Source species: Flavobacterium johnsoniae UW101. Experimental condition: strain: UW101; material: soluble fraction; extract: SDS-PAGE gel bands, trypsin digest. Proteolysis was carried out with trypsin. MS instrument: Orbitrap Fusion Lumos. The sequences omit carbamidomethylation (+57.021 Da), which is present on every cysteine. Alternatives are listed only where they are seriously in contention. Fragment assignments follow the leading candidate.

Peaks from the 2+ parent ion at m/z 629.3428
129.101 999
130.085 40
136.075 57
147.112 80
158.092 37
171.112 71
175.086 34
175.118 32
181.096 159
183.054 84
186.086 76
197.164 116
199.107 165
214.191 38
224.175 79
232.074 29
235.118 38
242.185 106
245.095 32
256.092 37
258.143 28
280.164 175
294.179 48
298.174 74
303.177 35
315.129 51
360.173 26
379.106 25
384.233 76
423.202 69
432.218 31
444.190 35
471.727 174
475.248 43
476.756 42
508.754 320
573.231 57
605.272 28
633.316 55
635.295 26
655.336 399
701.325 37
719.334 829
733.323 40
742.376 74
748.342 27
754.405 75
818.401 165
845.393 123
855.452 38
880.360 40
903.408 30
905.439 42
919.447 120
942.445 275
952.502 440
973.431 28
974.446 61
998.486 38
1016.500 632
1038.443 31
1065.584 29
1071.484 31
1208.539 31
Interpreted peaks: 147.112 y1 | 475.248 y4 | 719.334 y6 | 360.173 y6^2 | 818.401 y7 | 919.447 y8 | 1016.500 y9 | 508.754 y9^2 | 242.185 b2 | 129.101 y1-H2O | 130.085 y1-NH3 | 258.143 y2-H2O | 655.336 y6-CH4SO | 701.325 y6-H2O | 754.405 y7-CH4SO | 855.452 y8-CH4SO | 952.502 y9-CH4SO | 998.486 y9-H2O | 476.756 y9-CH4SO^2 | 1065.584 y10-CH4SO | 224.175 b2-H2O | 214.191 a2 | 280.164 internal PTV-H2O | 298.174 internal PTV | 444.190 internal PM[Oxidation]AQ | 573.231 internal PM[Oxidation]AQE
Putative peptide: KIPTVPM[Oxidation]AQEK
Match probability: 98%
Calculated monoisotopic mass: 1256.6799 Da | Share of listed intensity explained: 67% | Source protein: RagB/SusD domain protein (Fjoh_4815, A5FAF6) | Species: Flavobacterium johnsoniae | Peptide ends: one end was not made by the enzyme